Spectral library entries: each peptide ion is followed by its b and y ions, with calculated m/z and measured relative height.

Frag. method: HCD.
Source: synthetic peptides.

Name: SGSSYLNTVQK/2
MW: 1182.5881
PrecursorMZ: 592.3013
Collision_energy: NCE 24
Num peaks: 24
145.061 22 b(2)
147.113 23 y(1)
232.093 27 b(3)
275.171 22 y(2)
319.125 9 b(4)
351.711 1 y(6)(2+)
374.240 12 y(3)
433.243 10 y(7)(2+)
475.287 21 y(4)
476.759 6 y(8)(2+)
482.188 13 b(5)
520.275 18 y(9)(2+)
548.785 4 y(10)(2+)
589.330 76 y(5)
595.272 10 b(6)
702.414 100 y(6)
709.315 3 b(7)
810.363 3 b(8)
865.478 60 y(7)
909.431 3 b(9)
952.510 44 y(8)
1037.490 5 b(10)
1039.542 14 y(9)
1096.563 2 y(10)

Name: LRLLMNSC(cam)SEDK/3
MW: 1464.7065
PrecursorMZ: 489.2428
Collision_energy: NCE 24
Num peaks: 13
147.113 35 y(1)
262.140 25 y(2)
363.142 9 y(6)(2+)
383.277 9 b(3)
414.742 27 b(7)(2+)
478.214 77 y(4)
496.361 100 b(4)
627.401 51 b(5)
638.245 41 y(5)
725.277 67 y(6)
741.444 32 b(6)
828.476 10 b(7)
839.320 48 y(7)

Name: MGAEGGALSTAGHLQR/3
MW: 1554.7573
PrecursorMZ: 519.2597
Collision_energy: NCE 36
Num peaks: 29
175.119 12 y(1)
189.069 53 b(2)
260.106 27 b(3)
277.164 5 y(4)(2+)
303.178 12 y(2)
305.675 4 y(5)(2+)
341.193 6 y(6)(2+)
389.149 2 b(4)
391.717 9 y(7)(2+)
416.262 17 y(3)
435.233 17 y(8)(2+)
491.775 11 y(9)(2+)
527.294 3 y(10)(2+)
553.320 13 y(4)
555.804 3 y(11)(2+)
574.229 3 b(7)
584.315 10 y(12)(2+)
610.342 45 y(5)
648.836 3 y(13)(2+)
681.379 42 y(6)
684.355 1 y(14)(2+)
712.866 3 y(15)(2+)
782.427 42 y(7)
869.459 100 y(8)
982.543 31 y(9)
1053.580 6 y(10)
1110.601 6 y(11)
1167.623 10 y(12)
1296.666 1 y(13)

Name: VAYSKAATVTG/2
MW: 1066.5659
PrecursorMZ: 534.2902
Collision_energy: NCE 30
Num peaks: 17
171.113 44 b(2)
177.087 100 y(2)
276.155 3 y(3)
334.176 5 b(3)
396.716 2 b(8)(2+)
421.208 3 b(4)
449.237 2 y(9)(2+)
496.774 6 b(10)(2+)
549.303 4 b(5)
620.340 5 b(6)
647.372 5 y(7)
691.377 8 b(7)
734.404 15 y(8)
792.425 32 b(8)
891.493 33 b(9)
897.468 36 y(9)
968.505 12 y(10)

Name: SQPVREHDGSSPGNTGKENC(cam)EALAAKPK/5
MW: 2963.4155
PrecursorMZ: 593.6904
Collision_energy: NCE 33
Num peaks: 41
147.113 5 y(1)
216.098 70 b(2)
222.152 1 y(4)(2+)
244.166 69 y(2)
257.671 9 y(5)(2+)
314.213 14 y(6)(2+)
349.732 4 y(7)(2+)
372.261 15 y(3)
417.714 3 b(7)(2+)
443.298 36 y(4)
445.541 2 b(13)(3+)
475.228 10 b(8)(2+)
503.739 8 b(9)(2+)
514.335 100 y(5)
517.238 3 b(15)(3+)
547.255 9 b(10)(2+)
551.290 2 y(10)(2+)
590.771 30 b(11)(2+)
595.637 14 y(17)(3+)
624.648 3 y(18)(3+)
627.419 59 y(6)
639.297 3 b(12)(2+)
659.972 12 b(19)(3+)
667.808 28 b(13)(2+)
698.456 29 y(7)
713.315 6 b(20)(3+)
724.829 18 b(14)(2+)
756.330 9 b(21)(3+)
758.893 5 y(14)(2+)
775.353 6 b(15)(2+)
780.009 5 b(22)(3+)
803.864 7 b(16)(2+)
815.914 4 y(15)(2+)
827.499 4 y(8)
834.422 2 b(7)
844.425 4 y(16)(2+)
892.952 12 y(17)(2+)
936.468 2 y(18)(2+)
949.449 4 b(8)
989.454 2 b(19)(2+)
1180.534 5 b(11)

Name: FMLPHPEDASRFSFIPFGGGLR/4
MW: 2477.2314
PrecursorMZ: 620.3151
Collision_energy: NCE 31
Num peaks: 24
175.119 9 y(1)
279.116 22 b(2)
352.198 43 y(7)(2+)
392.200 3 b(3)
402.246 4 y(4)
459.267 32 y(5)
599.324 4 y(11)(2+)
606.336 19 y(6)
618.316 7 y(17)(3+)
626.312 3 b(5)
664.003 54 y(18)(3+)
696.353 48 y(19)(3+)
703.389 46 y(7)
734.048 52 y(20)(3+)
756.410 11 y(14)(2+)
758.356 7 b(13)(2+)
777.728 25 y(21)(3+)
813.923 10 y(15)(2+)
831.890 30 b(14)(2+)
878.444 5 y(16)(2+)
888.432 25 b(15)(2+)
926.971 100 y(17)(2+)
995.500 10 y(18)(2+)
1044.026 7 y(19)(2+)

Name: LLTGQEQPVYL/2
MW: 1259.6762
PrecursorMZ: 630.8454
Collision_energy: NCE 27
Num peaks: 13
132.102 14 y(1)
227.175 10 b(2)
295.165 100 y(2)
328.223 2 b(3)
385.245 2 b(4)
491.286 21 y(4)
513.303 4 b(5)
619.345 1 y(5)
642.346 8 b(6)
770.404 60 b(7)
867.457 8 b(8)
966.525 67 b(9)
1129.589 9 b(10)

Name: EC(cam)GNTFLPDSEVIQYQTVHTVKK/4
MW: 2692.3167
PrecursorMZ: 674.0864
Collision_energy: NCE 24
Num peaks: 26
147.113 1 y(1)
275.208 2 y(2)
290.081 1 b(2)
374.276 1 y(3)
461.145 1 b(4)
475.324 1 y(4)
552.314 2 y(9)(2+)
562.193 18 b(5)
612.383 2 y(5)
616.343 3 y(10)(2+)
624.667 92 y(16)(3+)
662.362 8 y(17)(3+)
672.885 7 y(11)(2+)
709.261 32 b(6)
722.420 6 y(12)(2+)
786.941 2 y(13)(2+)
812.499 1 y(7)
822.345 8 b(7)
830.457 9 y(14)(2+)
887.970 8 y(15)(2+)
936.497 100 y(16)(2+)
940.557 1 y(8)
993.039 5 y(17)(2+)
1103.621 1 y(9)
1231.679 2 y(10)
1344.763 1 y(11)

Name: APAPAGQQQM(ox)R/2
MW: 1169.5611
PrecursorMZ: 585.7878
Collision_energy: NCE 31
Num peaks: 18
169.097 44 b(2)
175.119 4 y(1)
240.134 21 b(3)
322.154 1 y(2)
337.187 3 b(4)
408.224 2 b(5)
417.698 2 y(7)(2+)
450.213 2 y(3)
466.224 100 y(8)(2+)
501.743 13 y(9)(2+)
550.269 13 y(10)(2+)
578.271 6 y(4)
706.330 2 y(5)
763.352 19 y(6)
834.389 15 y(7)
931.441 44 y(8)
1002.479 20 y(9)
1099.531 1 y(10)

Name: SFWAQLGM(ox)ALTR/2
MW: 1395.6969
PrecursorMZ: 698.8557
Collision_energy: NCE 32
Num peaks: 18
175.119 28 y(1)
235.108 22 b(2)
276.167 17 y(2)
389.251 7 y(3)
421.187 43 b(3)
453.247 4 y(8)(2+)
460.288 14 y(4)
492.224 29 b(4)
581.805 5 y(10)(2+)
607.323 10 y(5)
620.283 9 b(5)
664.345 100 y(6)
733.367 7 b(6)
777.429 62 y(7)
905.487 63 y(8)
976.524 74 y(9)
1008.461 2 b(9)
1162.604 18 y(10)

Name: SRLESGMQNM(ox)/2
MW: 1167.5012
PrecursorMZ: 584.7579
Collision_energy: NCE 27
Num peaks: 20
166.053 48 y(1)
244.140 6 b(2)
280.096 58 y(2)
315.664 1 b(6)(2+)
357.224 5 b(3)
381.184 6 b(7)(2+)
408.155 12 y(3)
445.213 8 b(8)(2+)
486.267 31 b(4)
502.235 5 b(9)(2+)
539.195 2 y(4)
573.299 18 b(5)
596.217 2 y(5)
630.321 19 b(6)
683.249 7 y(6)
761.361 83 b(7)
812.291 1 y(7)
889.420 100 b(8)
925.375 2 y(8)
1003.463 51 b(9)

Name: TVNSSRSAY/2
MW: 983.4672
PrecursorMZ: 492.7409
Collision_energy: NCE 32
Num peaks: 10
182.081 5 y(1)
201.123 17 b(2)
315.166 1 b(3)
496.251 1 y(4)
583.283 5 y(5)
670.315 17 y(6)
732.363 1 b(7)
784.358 100 y(7)
803.401 2 b(8)
883.427 3 y(8)

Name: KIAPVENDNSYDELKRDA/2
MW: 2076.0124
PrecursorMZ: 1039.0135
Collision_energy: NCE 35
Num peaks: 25
242.186 9 b(2)
313.223 53 b(3)
361.183 34 y(3)
489.278 23 y(4)
509.345 7 b(5)
602.362 39 y(5)
605.789 5 y(10)(2+)
638.387 7 b(6)
663.302 3 y(11)(2+)
720.323 8 y(12)(2+)
731.405 92 y(6)
784.845 19 y(13)(2+)
834.379 10 y(14)(2+)
846.432 31 y(7)
867.457 7 b(8)
882.905 100 y(15)(2+)
918.424 56 y(16)(2+)
974.966 3 y(17)(2+)
994.490 5 b(17)(2+)
1009.495 24 y(8)
1096.527 31 y(9)
1210.570 57 y(10)
1325.597 21 y(11)
1439.640 20 y(12)
1568.682 4 y(13)